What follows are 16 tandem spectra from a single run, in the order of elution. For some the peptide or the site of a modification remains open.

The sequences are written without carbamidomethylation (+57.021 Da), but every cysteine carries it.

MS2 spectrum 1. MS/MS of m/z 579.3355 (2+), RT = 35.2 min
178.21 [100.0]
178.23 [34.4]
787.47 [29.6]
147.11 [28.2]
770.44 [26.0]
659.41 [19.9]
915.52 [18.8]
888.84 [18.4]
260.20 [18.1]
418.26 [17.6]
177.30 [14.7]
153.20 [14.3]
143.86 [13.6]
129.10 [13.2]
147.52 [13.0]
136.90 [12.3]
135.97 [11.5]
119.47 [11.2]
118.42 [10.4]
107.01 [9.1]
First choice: K(+114.04)QQQLSALK, probability 99%
Modified residues: a diglycine remnant of ubiquitin on K1; Error: +0.0 ppm; Cleavages seen: 6 of 8; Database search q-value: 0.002
Interpreted peaks: y7 at 787.47, y1 at 147.11, y7-NH3 at 770.44, y6 at 659.41, y8 at 915.52, y2 at 260.20, y4 at 418.26, y1-H2O at 129.10

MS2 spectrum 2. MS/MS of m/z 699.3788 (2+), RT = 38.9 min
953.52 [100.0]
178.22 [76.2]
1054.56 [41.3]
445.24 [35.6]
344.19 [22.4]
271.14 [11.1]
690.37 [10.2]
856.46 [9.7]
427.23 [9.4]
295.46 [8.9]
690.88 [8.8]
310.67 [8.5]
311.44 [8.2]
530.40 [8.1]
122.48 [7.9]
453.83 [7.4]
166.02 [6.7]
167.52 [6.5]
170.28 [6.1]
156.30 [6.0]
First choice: TK(+114.04)TPGPGAQSALR, probability 90%
Modified residues: a diglycine remnant of ubiquitin on K2; Error: +0.6 ppm; Cleavages seen: 3 of 12; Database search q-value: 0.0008
Interpreted peaks: y10 at 953.52, y11 at 1054.56, b3 at 445.24, b2 at 344.19, parent-H2O++ at 690.37, y9 at 856.46, b3-H2O at 427.23

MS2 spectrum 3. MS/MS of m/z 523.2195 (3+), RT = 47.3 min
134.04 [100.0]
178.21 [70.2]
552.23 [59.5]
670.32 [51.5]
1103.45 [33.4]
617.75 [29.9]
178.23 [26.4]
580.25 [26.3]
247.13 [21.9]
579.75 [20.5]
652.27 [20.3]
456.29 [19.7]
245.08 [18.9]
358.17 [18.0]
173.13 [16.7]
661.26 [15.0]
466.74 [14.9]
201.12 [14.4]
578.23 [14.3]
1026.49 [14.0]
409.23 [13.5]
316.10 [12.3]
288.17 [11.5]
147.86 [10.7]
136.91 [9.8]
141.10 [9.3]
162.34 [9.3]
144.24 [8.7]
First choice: DK(+114.04)KDEEEDMSLD, probability 85%; else DKK(+114.04)DEEEDMSLD, probability 5%
The doubt is over which residue is modified.
Modified residues: a diglycine remnant of ubiquitin on K2; Error: +0.7 ppm; Cleavages seen: 5 of 11; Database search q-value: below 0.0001
Interpreted peaks, taking the likeliest candidate: y1 at 134.04, b8++ at 552.23, b8 at 1103.45, b9++ at 617.75, y2 at 247.13, b10-H2O++ at 652.27, int DE at 245.08, b2 at 358.17, int SL-CO at 173.13, b10++ at 661.26, int SL at 201.12

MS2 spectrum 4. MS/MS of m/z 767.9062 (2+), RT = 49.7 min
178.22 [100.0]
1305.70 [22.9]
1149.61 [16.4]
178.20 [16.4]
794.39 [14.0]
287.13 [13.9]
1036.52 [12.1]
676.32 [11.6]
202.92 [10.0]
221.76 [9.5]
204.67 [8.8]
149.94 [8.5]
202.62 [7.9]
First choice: TQGVIK(+114.04)YMGPAGAK, probability 90%
Modified residues: a diglycine remnant of ubiquitin on K6; Error: +0.3 ppm; Cleavages seen: 5 of 13; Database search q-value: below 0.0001
Interpreted peaks: y12 at 1305.70, y10 at 1149.61, y8 at 794.39, b3 at 287.13, y9 at 1036.52

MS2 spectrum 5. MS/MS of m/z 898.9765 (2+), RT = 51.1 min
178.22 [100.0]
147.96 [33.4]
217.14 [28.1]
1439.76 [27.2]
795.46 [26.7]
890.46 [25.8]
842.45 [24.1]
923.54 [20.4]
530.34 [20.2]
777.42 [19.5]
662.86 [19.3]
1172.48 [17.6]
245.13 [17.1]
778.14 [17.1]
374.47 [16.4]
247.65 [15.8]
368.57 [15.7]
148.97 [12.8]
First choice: IMLDSSNLQHQK(+114.04)IR, probability 90%
Modified residues: a diglycine remnant of ubiquitin on K12; Error: +1.2 ppm; Cleavages seen: 6 of 13; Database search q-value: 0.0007
Interpreted peaks: a2 at 217.14, y11 at 1439.76, y5 at 795.46, parent-NH3++ at 890.46, y13++ at 842.45, y3 at 530.34, y10++ at 662.86, b2 at 245.13

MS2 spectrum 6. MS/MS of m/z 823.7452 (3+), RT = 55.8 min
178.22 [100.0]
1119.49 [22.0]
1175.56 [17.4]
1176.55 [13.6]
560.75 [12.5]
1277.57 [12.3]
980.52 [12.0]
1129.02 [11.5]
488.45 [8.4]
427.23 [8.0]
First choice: IVPGNEK(+114.04)QIVGTPVNSEDSDTR, probability 60%
Interpreted peaks: y10 at 1119.49, y12 at 1277.57, b8 at 980.52, y20++ at 1129.02

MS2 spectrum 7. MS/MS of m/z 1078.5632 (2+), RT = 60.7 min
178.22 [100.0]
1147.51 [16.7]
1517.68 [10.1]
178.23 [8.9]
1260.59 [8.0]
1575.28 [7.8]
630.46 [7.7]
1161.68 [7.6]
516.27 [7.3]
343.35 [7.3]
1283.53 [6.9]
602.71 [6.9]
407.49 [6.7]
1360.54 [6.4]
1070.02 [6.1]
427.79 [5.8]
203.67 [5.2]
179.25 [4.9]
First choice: LLAK(+114.04)VEQLGAEGNVEESQK, probability 60%
Interpreted peaks: y11 at 1147.51, y14 at 1517.68, y12 at 1260.59

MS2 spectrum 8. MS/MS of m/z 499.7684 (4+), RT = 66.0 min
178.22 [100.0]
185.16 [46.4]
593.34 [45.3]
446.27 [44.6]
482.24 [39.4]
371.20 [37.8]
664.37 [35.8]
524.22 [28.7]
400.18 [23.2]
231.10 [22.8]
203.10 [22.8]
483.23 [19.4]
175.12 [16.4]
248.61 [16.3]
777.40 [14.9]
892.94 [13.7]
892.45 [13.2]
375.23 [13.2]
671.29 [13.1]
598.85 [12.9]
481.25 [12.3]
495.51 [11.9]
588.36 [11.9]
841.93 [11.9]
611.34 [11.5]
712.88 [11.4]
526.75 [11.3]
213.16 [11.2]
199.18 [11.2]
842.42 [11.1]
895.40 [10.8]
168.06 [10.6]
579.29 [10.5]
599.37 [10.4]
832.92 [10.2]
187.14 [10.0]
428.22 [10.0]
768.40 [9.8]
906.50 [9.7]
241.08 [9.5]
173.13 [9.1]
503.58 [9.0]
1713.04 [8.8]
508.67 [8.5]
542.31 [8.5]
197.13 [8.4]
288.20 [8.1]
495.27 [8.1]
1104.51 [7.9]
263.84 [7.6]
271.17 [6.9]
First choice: VITEEEKNFK(+114.04)AFASLR, probability 85%; else VITEEEK(+114.04)NFKAFASLR, probability 10%
The doubt is over which residue is modified.
Modified residues: a diglycine remnant of ubiquitin on K10; Error: +1.0 ppm; Cleavages seen: 11 of 15; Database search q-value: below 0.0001
Interpreted peaks, taking the likeliest candidate: a2 at 185.16, y5 at 593.34, y4 at 446.27, y6 at 664.37, y1 at 175.12, y12++ at 777.40, y14++ at 892.45, y3 at 375.23, parent-NH3++++ at 495.51, y13++ at 841.93, y11++ at 712.88, b2 at 213.16, y13-H2O++ at 832.92, y12-H2O++ at 768.40, y7 at 906.50, y2 at 288.20, parent-H2O++++ at 495.27, y2-NH3 at 271.17

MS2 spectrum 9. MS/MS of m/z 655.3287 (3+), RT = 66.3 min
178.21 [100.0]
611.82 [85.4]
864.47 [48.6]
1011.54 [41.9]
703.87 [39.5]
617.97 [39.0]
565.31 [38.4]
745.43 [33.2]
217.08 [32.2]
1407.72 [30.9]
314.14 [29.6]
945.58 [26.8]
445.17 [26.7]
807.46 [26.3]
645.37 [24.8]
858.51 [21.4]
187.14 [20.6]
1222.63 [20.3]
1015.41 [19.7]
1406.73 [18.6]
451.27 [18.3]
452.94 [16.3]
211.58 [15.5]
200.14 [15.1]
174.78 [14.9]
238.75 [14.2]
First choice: IPSEMPSPNFGK(+114.04)NIYR, probability 90%
Modified residues: a diglycine remnant of ubiquitin on K12; Error: +1.1 ppm; Cleavages seen: 7 of 15; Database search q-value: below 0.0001
Interpreted peaks: y9++ at 611.82, y6 at 864.47, y7 at 1011.54, y11++ at 703.87, y4 at 565.31, int SE at 217.08, int PSE at 314.14, int PSEM at 445.17, y5 at 807.46, y9 at 1222.63, y11 at 1406.73, y3 at 451.27

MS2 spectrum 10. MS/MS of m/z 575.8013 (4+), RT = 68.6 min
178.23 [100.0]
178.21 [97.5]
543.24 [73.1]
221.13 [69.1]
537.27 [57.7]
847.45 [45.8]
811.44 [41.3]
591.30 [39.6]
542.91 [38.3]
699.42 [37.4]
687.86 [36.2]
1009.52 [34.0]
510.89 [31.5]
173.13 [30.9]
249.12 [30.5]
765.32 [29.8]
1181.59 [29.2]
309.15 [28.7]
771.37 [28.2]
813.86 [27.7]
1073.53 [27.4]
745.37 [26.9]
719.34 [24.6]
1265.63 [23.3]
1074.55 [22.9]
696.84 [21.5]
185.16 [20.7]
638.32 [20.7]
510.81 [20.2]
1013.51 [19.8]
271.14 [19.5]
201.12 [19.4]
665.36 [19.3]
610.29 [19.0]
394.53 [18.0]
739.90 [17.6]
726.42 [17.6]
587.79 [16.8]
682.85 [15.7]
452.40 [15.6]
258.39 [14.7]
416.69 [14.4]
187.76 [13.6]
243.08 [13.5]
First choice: VAIHYINPPNPAK(+114.04)DNFTFK, probability 85%
Modified residues: a diglycine remnant of ubiquitin on K13; Error: +0.5 ppm; Cleavages seen: 5 of 18; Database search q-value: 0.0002
Interpreted peaks: b7 at 811.44, y9++ at 591.30, y9 at 1181.59, y6 at 771.37, y12++ at 745.37, y11++ at 696.84, y5-H2O at 638.32, y7 at 1013.51

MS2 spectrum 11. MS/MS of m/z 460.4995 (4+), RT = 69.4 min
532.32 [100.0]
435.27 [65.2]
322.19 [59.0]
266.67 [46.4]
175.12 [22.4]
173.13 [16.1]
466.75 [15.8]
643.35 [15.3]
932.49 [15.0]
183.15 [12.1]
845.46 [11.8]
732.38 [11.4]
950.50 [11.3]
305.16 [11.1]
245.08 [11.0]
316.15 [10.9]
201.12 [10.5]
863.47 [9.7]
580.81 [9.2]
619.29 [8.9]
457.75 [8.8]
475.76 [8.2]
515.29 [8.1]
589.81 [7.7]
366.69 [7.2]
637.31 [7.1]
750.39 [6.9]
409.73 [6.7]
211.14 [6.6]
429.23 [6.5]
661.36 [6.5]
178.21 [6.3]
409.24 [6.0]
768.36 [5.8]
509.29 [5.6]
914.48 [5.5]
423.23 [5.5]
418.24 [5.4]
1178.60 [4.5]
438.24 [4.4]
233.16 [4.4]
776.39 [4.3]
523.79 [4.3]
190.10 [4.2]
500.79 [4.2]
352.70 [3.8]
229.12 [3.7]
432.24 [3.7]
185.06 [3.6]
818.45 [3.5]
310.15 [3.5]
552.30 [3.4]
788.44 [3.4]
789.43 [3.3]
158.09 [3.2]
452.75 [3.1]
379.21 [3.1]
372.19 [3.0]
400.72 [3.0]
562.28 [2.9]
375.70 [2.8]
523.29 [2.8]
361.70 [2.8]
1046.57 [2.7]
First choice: EK(+114.04)QHLLSIDEPLFR, probability 99%
Modified residues: a diglycine remnant of ubiquitin on K2; Error: +0.1 ppm; Cleavages seen: 11 of 13; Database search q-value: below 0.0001
Interpreted peaks: y4 at 532.32, y3 at 435.27, y2 at 322.19, y4++ at 266.67, y1 at 175.12, int LS-CO at 173.13, b7-H2O++ at 466.75, y5-H2O at 643.35, b7-H2O at 932.49, int PL-CO at 183.15, b6-H2O at 845.46, b5-H2O at 732.38, b7 at 950.50, y2-NH3 at 305.16, int DE at 245.08, int SID at 316.15, int LS at 201.12, b6 at 863.47, b9-H2O++ at 580.81, b4-H2O at 619.29, b7++ at 475.76, y4-NH3 at 515.29, b9++ at 589.81, b5-H2O++ at 366.69, b4 at 637.31, b5 at 750.39, int PL at 211.14, int LSID at 429.23, y5 at 661.36, b6-H2O++ at 423.23, y3-NH3 at 418.24, b9 at 1178.60, y6 at 776.39, b8-NH3++ at 523.79, int ID at 229.12, b6++ at 432.24, b4-H2O++ at 310.15, y1-NH3 at 158.09, int QHL at 379.21, b2 at 372.19, b5++ at 375.70, b8-H2O++ at 523.29, b8-NH3 at 1046.57

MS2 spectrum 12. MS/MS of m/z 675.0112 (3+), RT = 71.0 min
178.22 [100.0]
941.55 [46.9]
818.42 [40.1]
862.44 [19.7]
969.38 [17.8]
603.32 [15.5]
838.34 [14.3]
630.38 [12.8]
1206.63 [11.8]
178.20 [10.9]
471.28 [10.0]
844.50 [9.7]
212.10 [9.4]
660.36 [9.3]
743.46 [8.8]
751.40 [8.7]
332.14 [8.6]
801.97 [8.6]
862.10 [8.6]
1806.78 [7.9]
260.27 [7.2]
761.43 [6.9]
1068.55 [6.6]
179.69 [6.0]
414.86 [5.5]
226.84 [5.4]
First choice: GHGEWAEAMLPTLGK(+114.04)VGR, probability 90%
Modified residues: a diglycine remnant of ubiquitin on K15; Error: +0.6 ppm; Cleavages seen: 6 of 17; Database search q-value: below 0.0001
Interpreted peaks: y8 at 941.55, b9 at 969.38, b8 at 838.34, y5 at 630.38, y8++ at 471.28, y7 at 844.50, y6 at 743.46

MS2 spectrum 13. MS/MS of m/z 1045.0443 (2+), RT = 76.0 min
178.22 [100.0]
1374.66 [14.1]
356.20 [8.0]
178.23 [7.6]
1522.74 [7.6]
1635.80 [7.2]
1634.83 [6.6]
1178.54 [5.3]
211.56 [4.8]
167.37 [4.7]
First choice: LNQVIFPVSYNDK(+114.04)FYK, probability 85%
Modified residues: a diglycine remnant of ubiquitin on K13; Error: +2.9 ppm; Cleavages seen: 4 of 15; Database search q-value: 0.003
Interpreted peaks: y10 at 1374.66, b3 at 356.20, y12 at 1634.83, y8 at 1178.54

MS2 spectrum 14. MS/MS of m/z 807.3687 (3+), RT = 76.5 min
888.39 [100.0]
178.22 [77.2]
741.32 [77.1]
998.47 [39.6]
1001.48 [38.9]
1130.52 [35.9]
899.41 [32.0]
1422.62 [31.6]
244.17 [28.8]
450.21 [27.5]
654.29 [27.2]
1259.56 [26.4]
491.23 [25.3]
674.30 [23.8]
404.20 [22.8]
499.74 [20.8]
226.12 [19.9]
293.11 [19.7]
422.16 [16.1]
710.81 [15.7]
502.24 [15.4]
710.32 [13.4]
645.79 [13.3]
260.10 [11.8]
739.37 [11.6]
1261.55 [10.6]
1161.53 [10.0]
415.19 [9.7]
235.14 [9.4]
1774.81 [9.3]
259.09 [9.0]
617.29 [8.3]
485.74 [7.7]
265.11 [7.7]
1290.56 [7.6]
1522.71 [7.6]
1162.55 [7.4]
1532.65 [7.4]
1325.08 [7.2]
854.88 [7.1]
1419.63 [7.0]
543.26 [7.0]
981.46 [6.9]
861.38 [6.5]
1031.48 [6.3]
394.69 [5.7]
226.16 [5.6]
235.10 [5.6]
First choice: MQK(+114.04)GDPQVYEELFSYSCPK, probability 99%
Modified residues: a diglycine remnant of ubiquitin on K3; Error: +0.8 ppm; Cleavages seen: 14 of 18; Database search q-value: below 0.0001
Interpreted peaks: y7 at 888.39, y6 at 741.32, b8 at 998.47, y8 at 1001.48, y9 at 1130.52, b7 at 899.41, y11 at 1422.62, y2 at 244.17, b7++ at 450.21, y5 at 654.29, y10 at 1259.56, y4 at 491.23, b5 at 674.30, y3 at 404.20, b8++ at 499.74, int PQ at 226.12, int YE at 293.11, int YEE at 422.16, b11++ isotope at 710.81, b3 at 502.24, b11++ at 710.32, b10++ at 645.79, b2 at 260.10, b9 at 1161.53, int K(+114.04)GD at 415.19, int EE at 259.09, b11 at 1419.63, int QK(+114.04)GD at 543.26, y2-H2O at 226.16

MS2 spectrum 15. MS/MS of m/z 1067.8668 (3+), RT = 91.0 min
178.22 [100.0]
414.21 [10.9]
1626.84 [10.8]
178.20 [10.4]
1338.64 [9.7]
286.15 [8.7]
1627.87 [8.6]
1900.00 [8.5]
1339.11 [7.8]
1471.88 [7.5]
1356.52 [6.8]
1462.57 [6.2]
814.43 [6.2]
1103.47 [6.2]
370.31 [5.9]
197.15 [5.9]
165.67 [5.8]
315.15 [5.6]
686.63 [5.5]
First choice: VWQISDQTCAISWPLLQK(+114.04)CNDVINAK, probability 55%
Interpreted peaks: b3 at 414.21, y13 at 1626.84, b2 at 286.15, y15 at 1900.00

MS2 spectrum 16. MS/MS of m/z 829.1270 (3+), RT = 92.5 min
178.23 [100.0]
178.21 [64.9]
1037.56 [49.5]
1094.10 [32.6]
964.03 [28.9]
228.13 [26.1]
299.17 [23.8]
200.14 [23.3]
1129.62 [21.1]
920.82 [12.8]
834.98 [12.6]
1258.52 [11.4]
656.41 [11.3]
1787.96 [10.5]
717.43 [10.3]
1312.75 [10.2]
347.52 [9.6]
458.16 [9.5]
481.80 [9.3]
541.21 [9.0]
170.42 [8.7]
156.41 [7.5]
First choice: NLALFEEELDIRPK(+114.04)VSSLLGK, probability 65%; else NLALFEEELDIRPKVSSLLGK(+114.04), probability 25%
The doubt is over which residue is modified.
Interpreted peaks, taking the likeliest candidate: y17++ at 1037.56, y18++ at 1094.10, y16++ at 964.03, b2 at 228.13, b3 at 299.17, a2 at 200.14, y19++ at 1129.62, y14++ at 834.98, y11++ at 656.41

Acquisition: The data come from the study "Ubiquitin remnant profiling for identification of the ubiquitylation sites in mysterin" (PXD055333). The sample originates from Homo sapiens. Digestion was done with trypsin. Instrument: Orbitrap Fusion Lumos (fragmentation by HCD).